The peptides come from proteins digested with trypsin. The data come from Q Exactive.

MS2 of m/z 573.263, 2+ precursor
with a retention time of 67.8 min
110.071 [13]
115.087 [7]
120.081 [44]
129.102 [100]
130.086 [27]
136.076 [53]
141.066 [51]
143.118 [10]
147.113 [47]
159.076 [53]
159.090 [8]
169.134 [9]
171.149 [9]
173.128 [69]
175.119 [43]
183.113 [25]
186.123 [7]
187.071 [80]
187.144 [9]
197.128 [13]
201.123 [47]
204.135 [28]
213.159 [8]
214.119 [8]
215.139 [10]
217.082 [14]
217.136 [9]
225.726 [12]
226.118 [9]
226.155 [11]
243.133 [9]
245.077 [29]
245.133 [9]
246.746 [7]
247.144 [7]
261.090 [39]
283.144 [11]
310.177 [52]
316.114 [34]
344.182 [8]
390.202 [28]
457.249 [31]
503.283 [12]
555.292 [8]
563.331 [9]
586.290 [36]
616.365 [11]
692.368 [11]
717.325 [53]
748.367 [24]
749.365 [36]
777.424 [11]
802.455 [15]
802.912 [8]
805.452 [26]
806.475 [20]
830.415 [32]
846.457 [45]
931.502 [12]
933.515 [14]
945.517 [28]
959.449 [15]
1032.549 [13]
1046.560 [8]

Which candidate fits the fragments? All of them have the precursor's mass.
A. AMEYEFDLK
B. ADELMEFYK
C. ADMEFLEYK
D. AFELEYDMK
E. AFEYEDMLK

Answer: B
Tally of matched b and y ions: 1 for A, 9 for B, 4 for C, 1 for D and 1 for E.

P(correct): 99%
Marked peaks: y1 at 147.113; y2 at 310.177; y3 at 457.249; y4 at 586.290; y5 at 717.325; y6 at 830.415; y7 at 959.449; b2 at 187.071; b3 at 316.114; y1-H2O at 129.102; y1-NH3 at 130.086; a2 at 159.076; immonium F at 120.081; immonium Y at 136.076